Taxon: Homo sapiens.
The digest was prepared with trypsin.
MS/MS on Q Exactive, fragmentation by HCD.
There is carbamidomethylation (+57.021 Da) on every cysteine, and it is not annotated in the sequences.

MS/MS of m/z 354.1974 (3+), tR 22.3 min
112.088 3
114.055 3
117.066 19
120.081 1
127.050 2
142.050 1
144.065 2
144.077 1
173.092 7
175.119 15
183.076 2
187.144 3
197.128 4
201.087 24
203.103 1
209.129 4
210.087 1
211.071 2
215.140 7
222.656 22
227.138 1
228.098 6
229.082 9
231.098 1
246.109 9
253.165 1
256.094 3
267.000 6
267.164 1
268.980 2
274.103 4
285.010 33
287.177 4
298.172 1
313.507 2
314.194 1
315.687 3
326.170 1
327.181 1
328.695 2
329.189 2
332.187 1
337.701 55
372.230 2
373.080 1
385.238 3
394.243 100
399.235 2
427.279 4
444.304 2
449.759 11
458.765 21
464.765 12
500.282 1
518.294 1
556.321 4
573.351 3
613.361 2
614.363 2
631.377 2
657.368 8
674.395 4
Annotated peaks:
112.09,Imm-R-NH3
175.12,y1
222.66,y3++
287.18,y4++
328.70,y5-H2O++
329.19,y5-NH3++
337.70,y5++
399.24,internal ERL
427.28,y3-NH3
444.30,y3
500.28,internal TERL
556.32,y4-NH3
573.35,y4
657.37,y5-NH3
674.40,y5
Assignment: TRETERLR
ID confidence: medium
Not ruled out: none in contention
Measured neutral mass: 1059.570 Da